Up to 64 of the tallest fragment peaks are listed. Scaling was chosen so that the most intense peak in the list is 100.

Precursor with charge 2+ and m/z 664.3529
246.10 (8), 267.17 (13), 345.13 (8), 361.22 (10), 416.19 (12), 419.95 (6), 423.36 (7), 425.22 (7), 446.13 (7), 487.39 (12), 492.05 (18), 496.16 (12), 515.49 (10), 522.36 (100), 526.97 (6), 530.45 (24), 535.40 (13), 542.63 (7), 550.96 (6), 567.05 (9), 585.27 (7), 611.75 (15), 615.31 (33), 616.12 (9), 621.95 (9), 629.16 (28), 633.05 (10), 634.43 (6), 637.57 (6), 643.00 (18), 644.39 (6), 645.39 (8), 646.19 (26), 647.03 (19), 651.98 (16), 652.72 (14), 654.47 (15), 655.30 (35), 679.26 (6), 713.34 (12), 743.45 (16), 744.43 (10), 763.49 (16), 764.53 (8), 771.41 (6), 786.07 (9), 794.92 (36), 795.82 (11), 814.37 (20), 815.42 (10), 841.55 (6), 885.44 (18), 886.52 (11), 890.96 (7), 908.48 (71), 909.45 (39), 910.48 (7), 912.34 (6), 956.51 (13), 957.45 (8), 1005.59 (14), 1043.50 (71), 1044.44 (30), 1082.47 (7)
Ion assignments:
246.10,y2
345.13,y3
416.19,y4
425.22,b4-H2O
487.39,y5
496.16,b5-H2O
535.40,y12²⁺
585.27,b6
615.31,y7
616.12,y7 M+1
655.30,p-H2O²⁺
713.34,b7
743.45,y8
814.37,y9
815.42,y9 M+1
885.44,y10
886.52,y10 M+1
912.34,b10
956.51,y11
957.45,y11 M+1
1082.47,b12
ID: EELAAAQGAAAVAR
Est. probability: 99%
Chemical formula: C55H94N18O20
Mass error: +1.6 ppm
Explained intensity: 26%
Bond coverage: 10 of 13
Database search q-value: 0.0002
Precursor neutral mass: 1326.691 Da
Stretches of unproven order: G8-A9, A13-R14

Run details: The specimen is from Chlamydomonas reinhardtii. Recorded for this sample: run type: fraction series; strain: UTEX 2337 (cell wall-less); material: whole cells; extract: nuclear extract (CelLytic PN kit); method: size exclusion fractionation (BioSep-SEC-s4000), Orbitrap Fusion; fraction: 14. Peptides were generated by digestion with trypsin. Fragment tolerance: 0.5 m/z.